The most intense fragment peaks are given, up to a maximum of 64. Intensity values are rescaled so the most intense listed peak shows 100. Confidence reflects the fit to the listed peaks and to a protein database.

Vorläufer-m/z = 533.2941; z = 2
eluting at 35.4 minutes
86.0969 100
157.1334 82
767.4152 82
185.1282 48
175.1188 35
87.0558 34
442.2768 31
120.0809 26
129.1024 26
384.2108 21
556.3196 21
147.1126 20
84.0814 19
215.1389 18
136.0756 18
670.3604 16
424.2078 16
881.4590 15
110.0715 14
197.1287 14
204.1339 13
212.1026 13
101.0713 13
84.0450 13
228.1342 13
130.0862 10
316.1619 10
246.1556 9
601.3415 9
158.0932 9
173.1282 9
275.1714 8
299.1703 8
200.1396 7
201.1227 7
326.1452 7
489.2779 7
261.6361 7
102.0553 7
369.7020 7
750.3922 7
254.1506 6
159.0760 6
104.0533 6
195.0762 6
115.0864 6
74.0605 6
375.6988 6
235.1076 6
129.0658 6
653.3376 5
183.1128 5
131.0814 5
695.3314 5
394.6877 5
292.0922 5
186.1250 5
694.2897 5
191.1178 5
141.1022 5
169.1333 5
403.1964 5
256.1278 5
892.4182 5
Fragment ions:
- 86.0969: imm(L/I)
- 87.0558: imm(N)
- 157.1334: a2
- 158.0932: y1-NH3
- 169.1333: int. PV-CO
- 175.1188: y1
- 185.1282: b2
- 197.1287: int. PV
- 200.1396: int. LN-CO
- 212.1026: int. NP
- 228.1342: int. LN
- 246.1556: y2
- 299.1703: b3
- 326.1452: int. NPN
- 375.6988: y7-NH3²⁺
- 384.2108: y7²⁺
- 442.2768: y4
- 556.3196: y5
- 653.3376: y6-NH3
- 670.3604: y6
- 750.3922: y7-NH3
- 767.4152: y7
- 881.4590: y8
Rank 1: ALNPNNPVAR
Estimated probability: 99%
Mods: none
Explained intensity: 61%
Stretches of unproven order: A1-L2, P7-V8

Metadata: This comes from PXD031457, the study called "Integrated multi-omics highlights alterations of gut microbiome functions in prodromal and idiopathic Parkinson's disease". Sample details: organism: human gut metagenome; material: feces. The peptides result from digestion with trypsin. The instrument was Q Exactive HF.